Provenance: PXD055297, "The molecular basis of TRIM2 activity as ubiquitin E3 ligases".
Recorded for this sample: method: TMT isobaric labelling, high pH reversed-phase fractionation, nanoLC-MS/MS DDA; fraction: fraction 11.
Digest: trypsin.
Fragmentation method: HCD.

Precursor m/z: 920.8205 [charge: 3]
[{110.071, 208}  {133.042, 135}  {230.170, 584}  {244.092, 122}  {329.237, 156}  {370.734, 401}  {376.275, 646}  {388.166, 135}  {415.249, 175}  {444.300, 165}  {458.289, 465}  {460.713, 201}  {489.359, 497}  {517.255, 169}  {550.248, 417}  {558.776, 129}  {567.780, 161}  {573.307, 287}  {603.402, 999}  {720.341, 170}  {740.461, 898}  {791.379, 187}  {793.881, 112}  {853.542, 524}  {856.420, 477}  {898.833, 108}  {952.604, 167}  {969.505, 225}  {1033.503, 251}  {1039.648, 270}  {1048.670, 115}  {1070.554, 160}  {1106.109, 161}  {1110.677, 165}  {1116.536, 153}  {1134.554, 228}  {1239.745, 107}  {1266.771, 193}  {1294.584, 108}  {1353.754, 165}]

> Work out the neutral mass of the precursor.
Computed: 2759.440 Da. Method: (m/z − 1.00728) × 3.

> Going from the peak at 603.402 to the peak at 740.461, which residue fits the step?
Between the peaks lies a gap of 137.059, matching histidine (H), for which the residue mass is 137.059.

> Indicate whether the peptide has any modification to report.
Yes, the peptide bears a TMT 6/10/11-plex tag on the N-terminus, oxidation on M4, carbamidomethylation on C9 and a TMT 6/10/11-plex tag on K20.

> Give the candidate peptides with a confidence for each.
{"[TMT6plex]-VEDM[Oxidation]AELTC[Carbamidomethyl]LNEASVLHNLK[TMT6plex]": "probable, 90%"}

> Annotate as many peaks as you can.
ion	m/z
y3	603.40
y4	740.46
y1	376.28
whole tag	230.17
y5	853.54
y2	489.36
b6-64	856.42
y4^2	370.73
b3	573.31
y7	1039.65
b7	1033.50
b8	1134.55
b7-64	969.51
immonium H	110.07
b5	791.38
b4	720.34
y6	952.60
y10	1353.75
y8	1110.68
b8-64	1070.55
b1	329.24
b8-18	1116.54
int(C[Carbamidomethyl]LN)	388.17
immonium C(cam)	133.04
int(NE)	244.09
b9	1294.58

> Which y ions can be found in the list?
y1, y2, y3, y4, y5, y6, y7, y8 and y10.